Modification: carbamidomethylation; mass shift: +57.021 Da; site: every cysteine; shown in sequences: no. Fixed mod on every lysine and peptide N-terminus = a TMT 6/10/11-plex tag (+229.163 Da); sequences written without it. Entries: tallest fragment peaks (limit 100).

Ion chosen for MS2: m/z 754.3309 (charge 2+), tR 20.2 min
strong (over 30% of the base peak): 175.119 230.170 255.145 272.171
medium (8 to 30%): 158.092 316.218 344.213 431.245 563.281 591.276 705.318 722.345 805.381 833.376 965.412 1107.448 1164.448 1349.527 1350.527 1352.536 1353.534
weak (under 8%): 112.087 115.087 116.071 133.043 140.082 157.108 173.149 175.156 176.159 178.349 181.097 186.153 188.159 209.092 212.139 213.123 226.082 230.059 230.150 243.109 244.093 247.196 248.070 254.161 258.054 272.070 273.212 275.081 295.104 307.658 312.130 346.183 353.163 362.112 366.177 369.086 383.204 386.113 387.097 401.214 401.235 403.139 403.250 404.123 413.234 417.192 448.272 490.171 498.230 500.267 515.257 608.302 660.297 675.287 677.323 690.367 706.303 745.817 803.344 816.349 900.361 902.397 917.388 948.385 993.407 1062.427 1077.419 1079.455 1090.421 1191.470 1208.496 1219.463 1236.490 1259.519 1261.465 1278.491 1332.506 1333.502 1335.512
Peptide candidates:
* NSCNQCNEPR - 99%
Mods: only the fixed ones; Formula: C54[13C]4H95N20[15N]O22S2; Calculated monoisotopic mass: 1506.6507 Da; Backbone bonds with an ion: 9 of 9; Precursor neutral mass: 1506.647 Da; Residues whose order the peaks leave open: none
Peak annotations: 175.119 y(1), 272.171 y(2), 401.214 y(3), 515.257 y(4), 675.287 y(5), 803.344 y(6), 917.388 y(7), 1077.419 y(8), 1164.448 y(9), 344.213 b(1), 431.245 b(2), 591.276 b(3), 705.318 b(4), 833.376 b(5), 993.407 b(6), 1107.448 b(7), 1236.490 b(8), 157.108 y(1)-18, 158.092 y(1)-17, 254.161 y(2)-18, 255.145 y(2)-17, 383.204 y(3)-18, 498.230 y(4)-17, 900.361 y(7)-17, 413.234 b(2)-18, 816.349 b(5)-17, 1090.421 b(7)-17, 1219.463 b(8)-17, 316.218 a(1), 403.250 a(2), 563.281 a(3), 677.323 a(4), 805.381 a(5), 965.412 a(6), 1079.455 a(7), 1208.496 a(8), 745.817 precursor-17^2, 226.082 int. NE-18, 230.059 int. SC-18, 243.109 int. NQ, 244.093 int. NE, 248.070 int. SC, 275.081 int. CN, 362.112 int. SCN, 386.113 int. CNE-18, 403.139 int. CNQ, 404.123 int. CNE, 490.171 int. SCNQ, 112.087 R-17 immonium, 133.043 C(cam) immonium, 230.170 intact tag

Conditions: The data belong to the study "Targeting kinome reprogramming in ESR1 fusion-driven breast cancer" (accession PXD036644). Species listed for the study: Homo sapiens and Mus musculus. Sample details: material: patient-derived xenograft tumor; clinical group: ER-positive breast cancer; fraction: 05. Protease for the digest: trypsin. The measurements used LTQ Orbitrap as the mass spectrometer and HCD for fragmentation.